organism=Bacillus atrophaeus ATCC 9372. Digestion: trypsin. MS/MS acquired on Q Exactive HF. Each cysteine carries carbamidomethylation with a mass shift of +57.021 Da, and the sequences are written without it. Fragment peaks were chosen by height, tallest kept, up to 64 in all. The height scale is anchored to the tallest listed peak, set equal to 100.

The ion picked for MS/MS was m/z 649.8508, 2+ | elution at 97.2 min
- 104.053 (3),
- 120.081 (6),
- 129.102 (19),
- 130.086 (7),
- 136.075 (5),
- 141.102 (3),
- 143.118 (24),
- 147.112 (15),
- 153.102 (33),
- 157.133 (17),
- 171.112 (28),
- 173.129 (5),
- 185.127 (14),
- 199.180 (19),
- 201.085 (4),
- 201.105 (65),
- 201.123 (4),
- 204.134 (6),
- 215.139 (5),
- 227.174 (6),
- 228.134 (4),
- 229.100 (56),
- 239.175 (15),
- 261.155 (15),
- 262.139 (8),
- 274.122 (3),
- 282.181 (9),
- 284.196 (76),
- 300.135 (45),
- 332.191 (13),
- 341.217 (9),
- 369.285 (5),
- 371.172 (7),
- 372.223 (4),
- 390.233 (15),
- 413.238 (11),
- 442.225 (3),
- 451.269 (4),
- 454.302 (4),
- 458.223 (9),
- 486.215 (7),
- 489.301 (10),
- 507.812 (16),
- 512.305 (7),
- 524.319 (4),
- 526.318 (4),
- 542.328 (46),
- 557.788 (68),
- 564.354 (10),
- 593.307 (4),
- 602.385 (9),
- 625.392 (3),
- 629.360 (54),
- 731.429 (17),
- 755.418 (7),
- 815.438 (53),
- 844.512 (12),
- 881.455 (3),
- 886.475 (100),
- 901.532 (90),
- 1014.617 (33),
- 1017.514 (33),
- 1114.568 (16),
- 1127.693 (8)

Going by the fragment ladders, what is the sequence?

From precursor m/z 649.8508 and charge 2+, the neutral mass comes to 1297.687 Da.

y series (read from the C-terminus; start 19.018, water plus a proton):
y1 147.112: +128.094 = K
y2 204.134: +57.022 = G
y3 261.155: +57.021 = G
y4 332.191: +71.036 = A
y6 542.328: +210.137 = a gap that could be L/I + P
y7 629.360: +87.032 = S
y8 815.438: +186.078 = W
y9 886.475: +71.037 = A
y10 1017.514: +131.039 = M
y11 1114.568: +97.054 = P
From the last y ion up to MH+: 184.13 = a gap that could be A + L/I

b ladder as read from the N-terminus, with a proton (1.007) as the base:
b2 185.127: +184.120 = a gap that could be A + L/I
b3 282.181: +97.054 = P

So far the sequence reads [gap 184.120]PMAWS[gap 210.137]AGGK, with masses in place of the unread parts.

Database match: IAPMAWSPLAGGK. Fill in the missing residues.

IA accounts for the 184.120 gap (calc. 184.121).
PL accounts for the 210.137 gap (calc. 210.137).
Total: 1297.685 Da calculated, 1297.687 Da from the precursor.

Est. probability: 0.99
Annotation: 886.48 (y9), 557.79 (y11++), 629.36 (y7), 815.44 (y8), 542.33 (y6), 300.14 (int APM), 1017.51 (y10), 129.10 (y1-H2O), 157.13 (a2), 1114.57 (y11), 261.16 (y3), 147.11 (y1), 185.13 (b2), 332.19 (y4), 282.18 (b3), 371.17 (int WSP), 130.09 (y1-NH3), 486.22 (int PMAW), 204.13 (y2), 593.31 (y12++), 104.05 (imm. M)
Likely also present: GLLIGIELVKDK, 2+, precursor 649.41. Ions: 171.11 (b2), 262.14 (y2), 284.20 (b3), 390.23 (y3), 454.30 (b5), 489.30 (y4), 602.39 (y5), 731.43 (y6), 844.51 (y7), 901.53 (y8), 1014.62 (y9), 1127.69 (y10)